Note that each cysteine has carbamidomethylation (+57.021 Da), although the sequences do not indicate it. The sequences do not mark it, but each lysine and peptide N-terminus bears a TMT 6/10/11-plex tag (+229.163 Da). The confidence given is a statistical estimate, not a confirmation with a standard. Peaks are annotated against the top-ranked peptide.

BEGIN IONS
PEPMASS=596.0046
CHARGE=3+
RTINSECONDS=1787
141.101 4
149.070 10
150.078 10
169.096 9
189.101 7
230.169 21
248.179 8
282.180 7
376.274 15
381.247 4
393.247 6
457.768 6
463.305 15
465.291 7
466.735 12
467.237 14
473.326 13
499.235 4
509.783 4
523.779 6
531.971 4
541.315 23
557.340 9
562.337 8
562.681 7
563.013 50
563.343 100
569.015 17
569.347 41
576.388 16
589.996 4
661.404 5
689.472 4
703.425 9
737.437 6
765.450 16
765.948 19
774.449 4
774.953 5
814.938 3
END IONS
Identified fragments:
376.274: y1
562.337: y3
661.404: y4
393.247: b3-H3PO4^2
457.768: b4-H3PO4^2
563.343: parent-H3PO4^3
589.996: parent-H2O^3
230.169: tag ion
Leading candidate: EKS(+79.97)ELVGEK
Posterior probability: 0.99
Calculated mass: 1784.9894 Da
Mass error: +1.5 ppm
Intensity explained: 31%
Cleavages seen: 3 of 8
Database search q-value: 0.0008
Protein: Polyhydroxyalkanoate synthesis regulator phasin (CA_C0034, Q97N05)
Protein's organism: Clostridium acetobutylicum

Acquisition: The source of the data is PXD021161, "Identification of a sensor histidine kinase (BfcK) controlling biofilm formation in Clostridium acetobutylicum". The sample originates from Clostridium acetobutylicum. The sample: medium: P2 fermentation medium. The digestion used trypsin. Instrument used: Q Exactive. Fragmentation used: HCD.